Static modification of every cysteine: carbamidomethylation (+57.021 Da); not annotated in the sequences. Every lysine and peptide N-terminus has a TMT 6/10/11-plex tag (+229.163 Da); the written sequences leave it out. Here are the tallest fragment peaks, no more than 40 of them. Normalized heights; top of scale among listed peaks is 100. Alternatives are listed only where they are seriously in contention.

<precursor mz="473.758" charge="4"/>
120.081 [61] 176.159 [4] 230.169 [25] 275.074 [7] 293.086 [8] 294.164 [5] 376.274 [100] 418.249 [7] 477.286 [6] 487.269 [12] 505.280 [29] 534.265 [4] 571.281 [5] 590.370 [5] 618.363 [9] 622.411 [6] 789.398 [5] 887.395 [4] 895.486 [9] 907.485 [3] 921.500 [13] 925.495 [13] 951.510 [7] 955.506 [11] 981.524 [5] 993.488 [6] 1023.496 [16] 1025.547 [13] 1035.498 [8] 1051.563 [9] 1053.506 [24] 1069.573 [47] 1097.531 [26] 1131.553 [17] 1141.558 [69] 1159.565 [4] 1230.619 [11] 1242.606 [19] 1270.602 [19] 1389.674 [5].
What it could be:
#1 STSIVGLTDEFVK + a calcium ion in place of two protons (+37.947 Da) (site open) 90%
Protein: Acidic leucine-rich nuclear phosphoprotein 32 family member A (NEMVEDRAFT_v1g104042, A7S469)
Position in protein: 27-39
Taxon: Nematostella vectensis
Assigned peaks: y1 (376.27); y3 (622.41); b2 (418.25); b3 (505.28); b4 (618.36); b9 (1141.56); b10 (1270.60); y5-NH3 (887.40); b3-H2O (487.27); a3 (477.29); a4 (590.37); a10 (1242.61); F immonium (120.08); tag ion (230.17)

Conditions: The sample derives from Nematostella vectensis. Recorded for this sample: material: decellularized mesoglea (extracellular matrix). Protease used: trypsin. Acquisition instrument: Q Exactive.